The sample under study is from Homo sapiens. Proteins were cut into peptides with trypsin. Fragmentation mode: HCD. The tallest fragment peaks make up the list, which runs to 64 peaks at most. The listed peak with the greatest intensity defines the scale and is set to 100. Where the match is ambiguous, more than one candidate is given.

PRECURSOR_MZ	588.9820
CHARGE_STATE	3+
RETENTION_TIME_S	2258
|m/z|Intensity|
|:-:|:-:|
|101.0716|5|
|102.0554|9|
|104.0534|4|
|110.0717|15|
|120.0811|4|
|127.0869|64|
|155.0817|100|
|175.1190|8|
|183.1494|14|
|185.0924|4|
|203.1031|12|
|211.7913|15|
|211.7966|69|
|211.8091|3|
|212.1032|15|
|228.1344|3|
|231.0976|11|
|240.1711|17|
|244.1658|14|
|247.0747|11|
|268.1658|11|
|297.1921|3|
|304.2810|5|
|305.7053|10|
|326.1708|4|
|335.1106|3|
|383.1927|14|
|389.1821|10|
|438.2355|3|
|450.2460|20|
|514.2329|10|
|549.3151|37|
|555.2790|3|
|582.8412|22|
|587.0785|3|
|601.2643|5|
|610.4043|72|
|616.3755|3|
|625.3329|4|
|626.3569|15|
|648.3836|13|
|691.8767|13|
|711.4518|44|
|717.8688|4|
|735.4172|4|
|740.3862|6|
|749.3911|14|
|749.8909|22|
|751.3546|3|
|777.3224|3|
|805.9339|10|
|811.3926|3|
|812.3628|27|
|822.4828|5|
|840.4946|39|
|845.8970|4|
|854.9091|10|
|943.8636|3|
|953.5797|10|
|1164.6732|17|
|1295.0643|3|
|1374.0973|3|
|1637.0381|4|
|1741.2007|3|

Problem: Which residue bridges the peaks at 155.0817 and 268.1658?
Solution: The interval measures 113.0841 and matches leucine or isoleucine (L/I), residue mass 113.0841.

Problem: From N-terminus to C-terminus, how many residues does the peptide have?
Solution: The peptide is 16 residues long.

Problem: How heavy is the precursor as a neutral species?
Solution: It is 1763.924 Da, since (m/z − 1.00728) × 3 gives that value.

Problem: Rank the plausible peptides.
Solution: GPIDMSPNIETPLRPK
Estimated probability: 0.99

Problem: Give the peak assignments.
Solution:
155.0817	b2
610.4043	y5
127.0869	a2
711.4518	y6
840.4946	y7
812.3628	b8
749.8909	y13^2+i
582.8412	y10^2
1164.6732	y10
240.1711	a3
212.1032	internal PN
626.3569	y11^2
383.1927	b4
749.3911	y13^2
244.1658	y2
691.8767	y12^2
203.1031	internal ET-CO
247.0747	internal DM
231.0976	internal ET
268.1658	b3
514.2329	b5
953.5797	y8
305.7053	y5^2
805.9339	y14^2
102.0554	Imm-E
740.3862	y13-H2O^2
601.2643	b6
822.4828	y7-H2O
104.0534	Imm-M
326.1708	internal PID
185.0924	internal SP
297.1921	y5-NH3^2
228.1344	internal NI
555.2790	internal PNIET

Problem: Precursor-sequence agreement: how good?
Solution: The calculated m/z equals 588.9819; accordingly, the error equals +0.1 ppm.